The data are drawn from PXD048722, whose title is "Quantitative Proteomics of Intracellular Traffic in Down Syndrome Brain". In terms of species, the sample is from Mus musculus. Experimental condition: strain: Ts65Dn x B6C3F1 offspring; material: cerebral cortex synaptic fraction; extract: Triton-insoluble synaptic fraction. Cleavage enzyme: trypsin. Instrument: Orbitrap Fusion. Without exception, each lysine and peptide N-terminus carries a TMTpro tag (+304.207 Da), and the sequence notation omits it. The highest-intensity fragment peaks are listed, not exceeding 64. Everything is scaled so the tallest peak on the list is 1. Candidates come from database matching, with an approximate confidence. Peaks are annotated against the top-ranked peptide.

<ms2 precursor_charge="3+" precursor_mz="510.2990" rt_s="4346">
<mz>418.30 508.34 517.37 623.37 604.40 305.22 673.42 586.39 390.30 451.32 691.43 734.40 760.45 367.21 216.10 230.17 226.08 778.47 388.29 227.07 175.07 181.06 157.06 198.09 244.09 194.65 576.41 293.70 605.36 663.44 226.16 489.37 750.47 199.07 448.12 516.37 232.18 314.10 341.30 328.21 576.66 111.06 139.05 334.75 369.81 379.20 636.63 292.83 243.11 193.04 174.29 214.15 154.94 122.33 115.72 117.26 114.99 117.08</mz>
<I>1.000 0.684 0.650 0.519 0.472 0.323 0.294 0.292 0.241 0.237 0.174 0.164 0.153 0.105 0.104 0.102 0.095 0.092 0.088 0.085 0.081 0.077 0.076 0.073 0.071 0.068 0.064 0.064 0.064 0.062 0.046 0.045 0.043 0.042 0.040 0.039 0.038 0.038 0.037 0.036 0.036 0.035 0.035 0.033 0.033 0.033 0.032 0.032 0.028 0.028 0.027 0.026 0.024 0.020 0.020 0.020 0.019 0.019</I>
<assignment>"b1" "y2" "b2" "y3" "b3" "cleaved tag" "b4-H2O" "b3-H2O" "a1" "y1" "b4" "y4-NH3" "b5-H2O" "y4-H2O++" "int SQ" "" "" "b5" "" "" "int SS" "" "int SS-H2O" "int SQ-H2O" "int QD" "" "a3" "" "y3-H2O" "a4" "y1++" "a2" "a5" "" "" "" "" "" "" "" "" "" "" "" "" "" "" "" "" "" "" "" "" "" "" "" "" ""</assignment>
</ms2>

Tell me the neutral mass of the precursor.
Subtract 1.00728 from the m/z and multiply the result by 3: 1527.875 Da.

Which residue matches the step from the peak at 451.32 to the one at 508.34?
Difference 57.02, in line with glycine (G) (residue mass 57.02).

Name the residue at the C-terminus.
K = lysine.

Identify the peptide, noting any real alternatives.
1. IVSSSQDGK (99%)

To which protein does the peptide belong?
Guanine nucleotide-binding protein subunit beta-5 (Gnb5, P62881), residues 120 to 128.

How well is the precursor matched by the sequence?
From the calculated m/z, 510.2991, an error of -0.1 ppm follows.

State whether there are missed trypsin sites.
None.

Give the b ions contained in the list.
b1, b2, b3, b4 and b5.